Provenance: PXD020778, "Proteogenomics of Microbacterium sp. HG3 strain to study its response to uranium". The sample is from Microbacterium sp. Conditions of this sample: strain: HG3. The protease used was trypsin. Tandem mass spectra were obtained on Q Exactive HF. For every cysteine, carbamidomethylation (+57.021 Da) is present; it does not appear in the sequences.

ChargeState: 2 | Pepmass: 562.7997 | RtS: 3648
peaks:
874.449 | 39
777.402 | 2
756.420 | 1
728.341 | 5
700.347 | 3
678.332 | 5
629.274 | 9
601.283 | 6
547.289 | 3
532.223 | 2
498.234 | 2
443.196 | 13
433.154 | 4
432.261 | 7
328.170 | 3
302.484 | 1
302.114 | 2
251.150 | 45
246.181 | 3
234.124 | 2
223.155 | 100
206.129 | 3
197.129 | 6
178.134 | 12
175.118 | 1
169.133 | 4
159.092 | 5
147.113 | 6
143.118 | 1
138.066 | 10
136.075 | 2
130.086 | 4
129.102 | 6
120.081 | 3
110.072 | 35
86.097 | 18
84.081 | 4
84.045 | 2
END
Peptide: HIPVMDWVK 99%
Formula: C53H81N13O12S
Error: +0.0 ppm
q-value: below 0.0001
Observed mass: 1123.585 Da
Peak annotations:
  147.11 y1+
  246.18 y2+
  432.26 y3+
  547.29 y4+
  678.33 y5+
  777.40 y6+
  874.45 y7+
  251.15 b2+
  129.10 y1-H2O+
  130.09 y1-NH3+
  223.16 a2+
  169.13 int PV-CO
  197.13 int PV
  302.11 int DW
  328.17 int PVM
  433.15 int MDW
  443.20 int PVMD
  532.22 int VMDW
  629.27 int PVMDW
  728.34 int PVMDWV
  84.08 immonium K-NH3
  86.10 immonium L/I
  110.07 immonium H
  159.09 immonium W